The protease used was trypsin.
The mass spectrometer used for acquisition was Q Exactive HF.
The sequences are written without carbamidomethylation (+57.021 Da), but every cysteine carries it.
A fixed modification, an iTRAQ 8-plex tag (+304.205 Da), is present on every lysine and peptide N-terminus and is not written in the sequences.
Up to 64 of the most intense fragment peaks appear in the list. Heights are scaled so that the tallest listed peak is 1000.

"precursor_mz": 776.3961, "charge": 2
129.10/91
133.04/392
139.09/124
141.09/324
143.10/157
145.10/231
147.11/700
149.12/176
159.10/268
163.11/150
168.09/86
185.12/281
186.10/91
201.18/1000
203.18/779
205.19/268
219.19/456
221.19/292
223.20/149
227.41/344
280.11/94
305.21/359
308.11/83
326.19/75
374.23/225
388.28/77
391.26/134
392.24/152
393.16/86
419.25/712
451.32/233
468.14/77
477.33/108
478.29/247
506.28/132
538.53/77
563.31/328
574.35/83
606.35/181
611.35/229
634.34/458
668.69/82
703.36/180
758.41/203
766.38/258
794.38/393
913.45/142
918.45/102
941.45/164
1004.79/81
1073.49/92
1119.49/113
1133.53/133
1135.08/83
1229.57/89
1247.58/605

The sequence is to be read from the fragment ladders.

The neutral mass calculated from the precursor m/z 776.3961 and charge 2+ is 1550.778 Da.

y ions in order from the C-terminus, measured from water plus a proton (19.018):
y1 451.32: +432.30 = K(+304.21)
y2 611.35: +160.03 = C(+57.02)
y3 758.41: +147.06 = F
y4 918.45: +160.04 = C(+57.02)
y 1133.53: +215.08 = possibly N + T, or Q + S (order not shown)
From the last y ion to the intact peptide (MH+): 418.25 = N with the terminal +304.21

b ions, from the N-terminus, starting at a proton (1.007):
b1 419.25: +418.24 = N with the terminal +304.21
b2 506.28: +87.03 = S
b3 563.31: +57.03 = G
b4 634.34: +71.03 = A
b5 794.38: +160.04 = C(+57.02)
b6 941.45: +147.07 = F
From the last b ion up to MH+ less water: 592.32 = possibly C(+57.02) + K(+304.21) (order not shown)

NSGACFCK is the matched peptide, and its calculated mass is 1550.779 Da.

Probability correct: 0.99
Ion assignments: 451.32 = y1, 611.35 = y2, 758.41 = y3, 918.45 = y4, 1133.53 = y7, 419.25 = b1, 506.28 = b2, 563.31 = b3, 634.34 = b4, 794.38 = b5, 941.45 = b6, 391.26 = a1, 478.29 = a2, 606.35 = a4, 766.38 = a5, 913.45 = a6, 133.04 = Imm-C(cam)